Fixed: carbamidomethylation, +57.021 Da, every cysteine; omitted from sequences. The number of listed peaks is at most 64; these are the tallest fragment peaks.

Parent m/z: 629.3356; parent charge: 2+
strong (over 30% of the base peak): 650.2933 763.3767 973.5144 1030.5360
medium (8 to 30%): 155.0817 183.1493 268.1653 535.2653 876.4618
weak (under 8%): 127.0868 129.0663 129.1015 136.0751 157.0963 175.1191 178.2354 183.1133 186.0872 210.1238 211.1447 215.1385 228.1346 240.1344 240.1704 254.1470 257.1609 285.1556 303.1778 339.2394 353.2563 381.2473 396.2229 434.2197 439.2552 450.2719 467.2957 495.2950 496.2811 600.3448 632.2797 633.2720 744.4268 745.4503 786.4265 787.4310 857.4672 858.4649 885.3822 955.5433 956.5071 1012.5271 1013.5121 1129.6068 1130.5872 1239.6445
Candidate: GAVGPLLDTMQR
ID confidence: secure
Competing matches: none
Calculated mass: 1256.6547 Da
Precursor error: +1.5 ppm
Backbone bonds with an ion: 10 of 11
Protein match: Talin-1 isoform X1 (LOC113499982, A0A7E5W6Y1)
Taxon: Trichoplusia ni
Observed mass: 1256.657 Da
Peak labels: 127.0868 -> internal GP-CO, 129.0663 -> b2, 129.1015 -> internal VG-CO, 155.0817 -> internal GP, 157.0963 -> internal VG, 175.1191 -> y1, 183.1493 -> internal PL-CO, 210.1238 -> b3-H2O, 211.1447 -> internal PL, 228.1346 -> b3, 257.1609 -> a4, 268.1653 -> internal GPL, 285.1556 -> b4, 303.1778 -> y2, 381.2473 -> internal GPLL, 434.2197 -> y3, 439.2552 -> internal PLLD, 467.2957 -> a6, 495.2950 -> b6, 535.2653 -> y4, 632.2797 -> y5-H2O, 633.2720 -> y5-NH3, 650.2933 -> y5, 763.3767 -> y6, 876.4618 -> y7, 973.5144 -> y8, 1012.5271 -> y9-H2O, 1013.5121 -> y9-NH3, 1030.5360 -> y9, 1129.6068 -> y10

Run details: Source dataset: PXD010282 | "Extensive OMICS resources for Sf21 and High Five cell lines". Species listed for the study: Spodoptera frugiperda and Trichoplusia ni. Experimental condition: strain: High Five; material: cells; extract: tryptic peptides, high pH reversed-phase prefractionated; method: MaxQuant Andromeda peak list, HCD FTMS. The proteins were cleaved with trypsin. Fragments with a clear isotope pattern were recalculated as singly charged ions.